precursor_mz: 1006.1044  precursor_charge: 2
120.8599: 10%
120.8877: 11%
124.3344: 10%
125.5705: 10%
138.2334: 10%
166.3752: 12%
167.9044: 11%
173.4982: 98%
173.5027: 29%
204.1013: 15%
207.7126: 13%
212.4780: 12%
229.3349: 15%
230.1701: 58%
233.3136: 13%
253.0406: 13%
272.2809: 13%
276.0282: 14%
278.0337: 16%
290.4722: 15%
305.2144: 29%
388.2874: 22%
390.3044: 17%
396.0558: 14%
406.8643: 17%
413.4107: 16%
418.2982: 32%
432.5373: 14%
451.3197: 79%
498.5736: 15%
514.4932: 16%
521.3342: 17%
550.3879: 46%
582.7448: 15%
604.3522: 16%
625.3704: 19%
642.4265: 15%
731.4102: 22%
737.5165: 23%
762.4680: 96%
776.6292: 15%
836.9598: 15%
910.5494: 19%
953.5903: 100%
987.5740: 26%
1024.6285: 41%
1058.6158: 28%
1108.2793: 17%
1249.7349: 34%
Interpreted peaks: whole tag at 305.21, y1 at 451.32, y2 at 550.39, b6++ at 625.37, b8++ at 731.41, b1 at 737.52, y4 at 762.47, b3 at 953.59, y6 at 987.57, b4 at 1024.63, y7 at 1058.62, b6 at 1249.73
Sequence: [TMTpro]-K[TMTpro]TDAPQPDVK[TMTpro]
Match confidence: 99%
PTMs: a TMTpro tag on the N-terminus, a TMTpro tag on K1 and a TMTpro tag on K10 | Precursor mass error: +0.6 ppm | Matched intensity: 44% | Backbone bonds with an ion: 6 of 9 | Source protein: Calnexin (Canx, P35565) | Organism: Rattus norvegicus | Order not fixed by the main ion series: T2-D3, P5-Q6, P7-D8

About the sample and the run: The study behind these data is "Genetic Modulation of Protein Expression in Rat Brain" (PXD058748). The sample material stems from Rattus norvegicus. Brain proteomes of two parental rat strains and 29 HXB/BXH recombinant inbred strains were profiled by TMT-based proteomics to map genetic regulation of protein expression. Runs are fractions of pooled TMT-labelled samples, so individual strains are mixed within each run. Sample details: material: whole brain. Protease for the digest: trypsin. These are HCD spectra acquired on Orbitrap Fusion.